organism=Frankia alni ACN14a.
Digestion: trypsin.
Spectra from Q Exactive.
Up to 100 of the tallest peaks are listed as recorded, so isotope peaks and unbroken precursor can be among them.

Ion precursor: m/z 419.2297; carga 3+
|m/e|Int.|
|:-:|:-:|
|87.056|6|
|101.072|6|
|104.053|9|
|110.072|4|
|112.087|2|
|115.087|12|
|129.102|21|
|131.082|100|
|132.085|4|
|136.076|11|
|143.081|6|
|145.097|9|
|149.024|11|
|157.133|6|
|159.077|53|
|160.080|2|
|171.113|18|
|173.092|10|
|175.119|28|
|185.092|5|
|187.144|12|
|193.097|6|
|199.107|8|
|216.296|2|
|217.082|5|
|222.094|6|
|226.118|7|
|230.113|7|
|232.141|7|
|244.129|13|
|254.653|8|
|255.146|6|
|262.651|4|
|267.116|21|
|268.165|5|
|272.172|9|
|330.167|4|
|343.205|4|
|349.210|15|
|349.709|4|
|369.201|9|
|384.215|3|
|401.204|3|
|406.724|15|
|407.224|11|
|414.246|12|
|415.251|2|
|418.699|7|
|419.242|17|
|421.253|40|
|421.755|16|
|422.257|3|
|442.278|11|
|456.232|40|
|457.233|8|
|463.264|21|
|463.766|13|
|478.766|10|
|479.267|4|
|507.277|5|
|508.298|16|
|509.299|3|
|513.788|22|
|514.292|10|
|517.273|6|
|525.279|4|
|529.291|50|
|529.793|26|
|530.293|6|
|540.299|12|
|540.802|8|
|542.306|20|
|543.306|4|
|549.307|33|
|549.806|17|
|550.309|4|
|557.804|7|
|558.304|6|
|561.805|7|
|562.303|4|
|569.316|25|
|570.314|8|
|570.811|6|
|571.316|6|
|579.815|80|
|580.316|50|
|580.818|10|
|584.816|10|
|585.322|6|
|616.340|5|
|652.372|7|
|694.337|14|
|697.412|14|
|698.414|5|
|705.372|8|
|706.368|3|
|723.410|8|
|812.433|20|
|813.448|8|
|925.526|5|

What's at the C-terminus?
Arginine, written R.

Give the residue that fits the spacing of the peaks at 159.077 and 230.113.
The distance between the peaks is 71.036, which fits the residue mass of alanine (A), 71.037.

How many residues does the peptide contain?
Number of residues: 12.

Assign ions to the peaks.
175.119  y1 +R
232.141  y2 +G
369.201  y3 +H
456.232  y4 +S
569.316  y5 +I
697.412  y6 +K
349.210  y6++
812.433  y7 +D
406.724  y7++
925.526  y8 +L
463.264  y8++
513.788  y9++ +T
549.307  y10++ +A
159.077  b2 +SA
230.113  b3 +A
540.299  y10-H2O++
131.082  a2
115.087  AA-CO internal
143.081  AA internal
145.097  AT-CO internal
173.092  AT internal
244.129  DK internal
330.167  TLD internal
401.204  ATLD internal
110.072  immonium H
112.087  immonium R-NH3
132.085  a2 iso1
160.080  b2 iso1
349.709  y6++ iso1
407.224  y7++ iso1
457.233  y4 iso1
463.766  y8++ iso1
514.292  y9++ iso1
540.802  y10-H2O++ iso1
549.806  y10++ iso1
550.309  y10++ iso2
570.314  y5 iso1
571.316  y5 iso2
698.414  y6 iso1

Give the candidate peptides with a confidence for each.
SAATLDKISHGR (confidence 99%)

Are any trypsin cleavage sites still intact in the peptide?
1 (after K7).